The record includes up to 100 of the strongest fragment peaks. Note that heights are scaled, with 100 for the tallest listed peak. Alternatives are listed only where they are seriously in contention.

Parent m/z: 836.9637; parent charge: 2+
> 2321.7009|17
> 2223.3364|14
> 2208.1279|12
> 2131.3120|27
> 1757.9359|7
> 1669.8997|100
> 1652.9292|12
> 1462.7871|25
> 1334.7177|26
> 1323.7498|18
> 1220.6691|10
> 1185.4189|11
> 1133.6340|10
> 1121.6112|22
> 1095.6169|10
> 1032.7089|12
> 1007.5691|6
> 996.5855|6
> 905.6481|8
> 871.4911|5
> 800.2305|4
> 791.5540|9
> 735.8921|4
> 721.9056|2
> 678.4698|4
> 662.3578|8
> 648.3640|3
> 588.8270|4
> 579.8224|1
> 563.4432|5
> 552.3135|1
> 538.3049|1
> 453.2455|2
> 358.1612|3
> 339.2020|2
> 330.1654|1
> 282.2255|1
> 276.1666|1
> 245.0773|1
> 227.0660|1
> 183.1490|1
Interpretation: PLQNVNGRPVTFFAL
P(correct): 99%
Molecular formula: C78H121N21O20
Monoisotopic mass: 1671.9097 Da
Explained intensity: 28%
Order not shown by the fragments: P1-L2, G7-V10, A14-L15
Interpreted peaks: y12 (1334.7177), y13 (1462.7871), y10 (1121.6112), y11 (1220.6691), b12(2+) (662.3578), y9 (1007.5691), b11(2+) (588.8270), b13(2+) (735.8921), b3 (339.2020), b4 (453.2455), b10(2+) (538.3049), b5 (552.3135), b11-H2O(2+) (579.8224), a2 (183.1490)

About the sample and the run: Sample from Physcomitrium patens. Digest: trypsin. Which instrument? LTQ Orbitrap Velos.